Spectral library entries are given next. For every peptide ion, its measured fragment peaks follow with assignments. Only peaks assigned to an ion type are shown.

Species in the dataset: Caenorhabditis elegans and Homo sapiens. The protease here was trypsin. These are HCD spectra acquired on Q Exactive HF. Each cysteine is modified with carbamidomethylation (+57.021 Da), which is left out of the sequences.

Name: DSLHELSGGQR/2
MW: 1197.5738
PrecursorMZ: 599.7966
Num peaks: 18
84.045 15 imm E-H2O
86.097 66 imm L/I
101.072 19 imm Q
102.056 15 imm E
110.072 100 imm H
112.087 8 imm R-NH3
158.092 10 y1-NH3+
175.119 77 y1+
240.135 11 LSG-H2O internal
258.146 12 LSG internal
442.223 45 y8++
453.211 14 b4+
504.254 21 y5+
582.246 16 b5+
590.790 8 prec-H2O++
617.337 33 y6+
746.380 46 y7+
883.436 21 y8+
Match confidence: 99%

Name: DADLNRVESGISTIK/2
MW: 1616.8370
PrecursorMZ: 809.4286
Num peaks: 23
129.102 63 y1-H2O+
130.087 54 y1-NH3+
147.113 100 y1+
159.077 15 a2+
187.072 12 b2+
260.197 44 y2+
302.098 22 b3+
361.246 17 y3+
448.276 28 y4+
529.247 11 b10++
658.883 20 y12++
751.911 24 y14++
800.430 16 prec-H2O++
800.922 16 prec-NH3++
913.440 17 b8+
1000.472 13 b9+
1057.492 73 b10+
1170.577 29 b11+
1257.603 13 b12+
1340.644 20 b13-H2O+
1358.656 27 b13+
1443.747 20 a14+
1471.744 14 b14+
Match confidence: 99%

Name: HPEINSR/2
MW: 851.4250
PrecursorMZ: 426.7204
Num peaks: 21
60.045 4 imm S
70.066 19 imm P
84.045 9 imm E-H2O
86.097 8 imm L/I
87.056 5 imm N
102.055 5 imm E
110.072 100 imm H
112.087 4 imm R-NH3
158.092 3 y1-NH3+
175.119 17 y1+
199.108 8 PE-CO internal
227.101 7 PE internal
235.119 10 b2+
262.153 2 y2+
346.149 6 b3-H2O+
358.191 11 y6++
376.193 2 y3+
417.715 22 prec-H2O++
489.279 12 y4+
618.321 11 y5+
715.374 31 y6+
Match confidence: 99%

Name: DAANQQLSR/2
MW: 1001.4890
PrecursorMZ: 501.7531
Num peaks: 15
84.045 8 imm Q-NH3
86.097 100 imm L/I
88.040 9 a1+
101.071 10 imm Q
158.092 7 y1-NH3+
159.077 69 a2+
175.119 26 y1+
187.071 66 b2+
258.109 9 b3+
262.151 17 y2+
307.172 7 y5-H2O++
375.234 10 y3+
631.346 17 y5+
745.393 23 y6+
816.429 12 y7+
Match confidence: 99%

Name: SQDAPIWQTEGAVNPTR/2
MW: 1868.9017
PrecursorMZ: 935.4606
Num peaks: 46
159.091 13 imm W
169.098 3 AP internal
175.119 9 y1+
183.150 29 PI-CO internal
187.071 3 DA internal
199.070 5 b2-NH3+
211.144 20 PI internal
216.098 37 b2+
244.092 3 QD internal
284.126 8 DAP internal
313.113 4 b3-H2O+
314.098 13 b3-NH3+
315.142 9 WQ internal
331.125 76 b3+
356.193 6 y3-NH3+
373.220 32 y3+
374.166 4 a4+
384.150 8 b4-H2O+
385.134 12 b4-NH3+
397.224 11 PIW internal
402.162 21 b4+
470.235 10 y4-NH3+
471.218 3 a5+
487.264 30 y4+
499.215 12 b5+
525.285 11 PIWQ internal
586.329 10 y5+
612.298 9 b6+
620.805 3 y11-H2O++
657.367 9 y6+
714.390 40 y7+
734.881 16 y13++
770.399 5 y14++
798.370 4 b7+
843.434 20 y8+
883.432 3 y16-NH3++
944.481 61 y9+
1054.525 8 y10-H2O+
1055.507 10 y10-NH3+
1072.539 57 y10+
1240.596 5 y11-H2O+
1258.616 95 y11+
1371.711 14 y12+
1451.727 5 y13-NH3+
1468.752 100 y13+
1539.783 8 y14+
Match confidence: 99%